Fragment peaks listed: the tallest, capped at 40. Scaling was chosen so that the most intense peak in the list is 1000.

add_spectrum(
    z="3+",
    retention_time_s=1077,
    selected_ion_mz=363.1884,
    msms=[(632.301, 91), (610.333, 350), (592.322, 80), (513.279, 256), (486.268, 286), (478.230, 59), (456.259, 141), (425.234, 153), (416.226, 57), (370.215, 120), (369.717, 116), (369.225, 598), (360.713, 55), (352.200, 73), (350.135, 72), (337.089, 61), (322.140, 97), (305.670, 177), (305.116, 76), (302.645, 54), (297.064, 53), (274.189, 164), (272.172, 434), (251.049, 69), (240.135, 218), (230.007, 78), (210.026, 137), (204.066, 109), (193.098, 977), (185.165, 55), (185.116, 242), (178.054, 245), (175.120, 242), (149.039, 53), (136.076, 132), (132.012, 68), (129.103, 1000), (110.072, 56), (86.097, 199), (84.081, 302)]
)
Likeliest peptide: [Carbamidomethyl]-YEKPGSPPR (prob. 0.70)
Precursor neutral mass: 1086.543 Da
Fragment ions: 193.10 a(1) | 369.23 y(3) | 272.17 y(2) | 610.33 y(6) | 84.08 imm. K-17 | 513.28 y(5) | 185.12 y(3)^2 | 175.12 y(1) | 305.67 y(6)^2 | 425.23 y(8)-18^2 | 456.26 y(4) | 136.08 imm. Y | 369.72 y(7)^2 | 322.14 a(2) | 632.30 b(5) | 592.32 y(6)-18 | 352.20 y(3)-17 | 350.14 b(2) | 478.23 b(3) | 360.71 y(7)-18^2

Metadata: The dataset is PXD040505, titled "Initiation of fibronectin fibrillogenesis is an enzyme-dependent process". Material from Homo sapiens was analysed. Proteins reduced with DTT, alkylated with iodoacetamide, trypsin digested in solution or in gel; C18 desalting; reverse-phase nanoLC on a Reprosil capillary; Q Exactive Plus or HF, positive mode, top 10 or top 18 HCD; MaxQuant or Andromeda search with lysine oxidation as a variable modification. Peptides were generated by digestion with trypsin. The fragmentation method was HCD.